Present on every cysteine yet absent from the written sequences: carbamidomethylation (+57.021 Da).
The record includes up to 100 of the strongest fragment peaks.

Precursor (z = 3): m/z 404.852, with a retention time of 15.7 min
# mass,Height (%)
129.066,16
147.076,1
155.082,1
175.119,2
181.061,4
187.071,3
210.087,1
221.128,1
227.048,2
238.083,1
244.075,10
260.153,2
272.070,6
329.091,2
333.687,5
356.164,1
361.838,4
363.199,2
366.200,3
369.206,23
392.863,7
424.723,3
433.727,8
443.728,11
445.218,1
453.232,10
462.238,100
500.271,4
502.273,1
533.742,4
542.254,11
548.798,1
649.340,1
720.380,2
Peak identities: 462.238 y(8)++, 369.206 y(6)++, 542.254 y(9)++, 453.232 y(8)-H2O++, 433.727 y(7)++, 272.070 b(2)-H2O, 333.687 y(5)++, 361.838 y(9)+++, 533.742 y(9)-NH3++, 187.071 internal-GE, 424.723 y(7)-H2O++, 329.091 b(3)-H2O, 175.119 y(1), 260.153 y(4)++, 363.199 y(3), 720.380 y(6)-NH3, 649.340 y(5)-NH3, 502.273 y(4)-NH3
Possible identities:
1. ECGEAFRTSR, 99%
Mods: only the fixed ones
Cleavages seen: 8 of 9
Neutral mass: 1211.534 Da

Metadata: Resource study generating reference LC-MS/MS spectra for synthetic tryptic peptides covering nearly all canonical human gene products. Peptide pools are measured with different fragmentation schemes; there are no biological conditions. Experimental condition: run type: standard. Fragmentation technique: HCD. The peptides are synthetic standards.